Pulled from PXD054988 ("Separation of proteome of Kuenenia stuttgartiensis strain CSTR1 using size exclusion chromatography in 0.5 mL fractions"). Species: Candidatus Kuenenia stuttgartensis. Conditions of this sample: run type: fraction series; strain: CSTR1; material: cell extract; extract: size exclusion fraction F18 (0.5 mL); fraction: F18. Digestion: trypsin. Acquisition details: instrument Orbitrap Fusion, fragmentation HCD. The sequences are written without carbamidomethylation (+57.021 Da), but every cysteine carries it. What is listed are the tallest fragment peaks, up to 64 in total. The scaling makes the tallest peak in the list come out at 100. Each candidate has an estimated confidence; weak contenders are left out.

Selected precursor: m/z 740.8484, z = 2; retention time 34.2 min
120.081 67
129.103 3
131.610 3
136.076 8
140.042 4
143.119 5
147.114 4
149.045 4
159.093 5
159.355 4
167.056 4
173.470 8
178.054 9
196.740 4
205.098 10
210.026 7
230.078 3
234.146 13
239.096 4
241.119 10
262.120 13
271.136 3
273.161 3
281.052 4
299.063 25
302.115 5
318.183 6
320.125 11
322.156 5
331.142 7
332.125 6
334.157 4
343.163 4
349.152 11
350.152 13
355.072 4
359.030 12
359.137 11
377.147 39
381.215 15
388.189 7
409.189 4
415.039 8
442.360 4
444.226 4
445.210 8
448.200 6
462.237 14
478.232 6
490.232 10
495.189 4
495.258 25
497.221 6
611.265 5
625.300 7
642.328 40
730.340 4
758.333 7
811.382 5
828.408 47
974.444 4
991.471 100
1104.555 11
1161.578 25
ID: GDFGIYWFNFSK (99%)
Molecular formula: C74H93N15O18; Theoretical neutral mass: 1479.6823 Da; Error: -0.0 ppm; Explained intensity: 75%; Backbone bonds with an ion: 9 of 11; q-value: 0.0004; Organism: Kuenenia stuttgartiensis; Order taken from the database: G1-F3
Interpreted peaks:
  120.08 F immonium
  129.10 y1-H2O
  136.08 Y immonium
  147.11 y1
  159.09 W immonium
  205.10 internal FG
  234.15 y2
  262.12 internal FN
  302.12 b3-H2O
  318.18 internal FGI
  320.13 b3
  322.16 internal YW-CO
  334.16 internal WF
  349.15 a4
  350.15 internal YW
  359.14 b4-H2O
  377.15 b4
  381.22 y3
  409.19 internal FNF
  448.20 internal WFN
  462.24 a5
  478.23 y4-NH3
  490.23 b5
  495.26 y4
  497.22 internal YWF
  611.27 internal YWFN
  625.30 y5-NH3
  642.33 y5
  811.38 y6-NH3
  828.41 y6
  974.44 y7-NH3
  991.47 y7
  1104.56 y8
  1161.58 y9